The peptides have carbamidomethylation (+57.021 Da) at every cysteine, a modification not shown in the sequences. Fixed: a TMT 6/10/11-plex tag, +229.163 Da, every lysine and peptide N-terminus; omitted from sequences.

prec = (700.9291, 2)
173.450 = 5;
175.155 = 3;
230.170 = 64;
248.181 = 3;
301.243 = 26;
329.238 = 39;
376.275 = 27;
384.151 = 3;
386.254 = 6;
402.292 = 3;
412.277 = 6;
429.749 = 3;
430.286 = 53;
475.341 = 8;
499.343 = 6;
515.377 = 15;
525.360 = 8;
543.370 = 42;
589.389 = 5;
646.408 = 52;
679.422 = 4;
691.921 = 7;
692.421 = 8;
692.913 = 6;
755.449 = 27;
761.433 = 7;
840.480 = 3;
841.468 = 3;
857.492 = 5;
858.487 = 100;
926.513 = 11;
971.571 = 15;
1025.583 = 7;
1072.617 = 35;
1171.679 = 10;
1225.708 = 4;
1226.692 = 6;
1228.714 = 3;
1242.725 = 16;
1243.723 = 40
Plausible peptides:
  VTLPDGNVK | 99%
Theoretical neutral mass: 1399.8441 Da; Matched intensity: 83%; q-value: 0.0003; Neutral mass: 1399.844 Da; Residues whose order the peaks leave open: none
Peak identities:
173.450 = 5 = ?;
175.155 = 3 = ?;
230.170 = 64 = tag ion;
248.181 = 3 = ?;
301.243 = 26 = a1;
329.238 = 39 = b1;
376.275 = 27 = y1;
384.151 = 3 = int. PDGN;
386.254 = 6 = ?;
402.292 = 3 = a2;
412.277 = 6 = b2-18;
429.749 = 3 = y6^2;
430.286 = 53 = b2;
475.341 = 8 = y2;
499.343 = 6 = ?;
515.377 = 15 = a3;
525.360 = 8 = b3-18;
543.370 = 42 = b3;
589.389 = 5 = y3;
646.408 = 52 = y4;
679.422 = 4 = ?;
691.921 = 7 = precursor-18^2;
692.421 = 8 = precursor-17^2;
692.913 = 6 = ?;
755.449 = 27 = b5;
761.433 = 7 = y5;
840.480 = 3 = y6-18;
841.468 = 3 = y6-17;
857.492 = 5 = ?;
858.487 = 100 = y6;
926.513 = 11 = b7;
971.571 = 15 = y7;
1025.583 = 7 = b8;
1072.617 = 35 = y8;
1171.679 = 10 = ?;
1225.708 = 4 = ?;
1226.692 = 6 = ?;
1228.714 = 3 = ?;
1242.725 = 16 = ?;
1243.723 = 40 = ?

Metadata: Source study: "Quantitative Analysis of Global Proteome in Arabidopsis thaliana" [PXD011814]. Sample from Arabidopsis thaliana. The protein sample was treated with trypsin for digestion. Spectra were acquired by HCD fragmentation; the instrument was Q Exactive.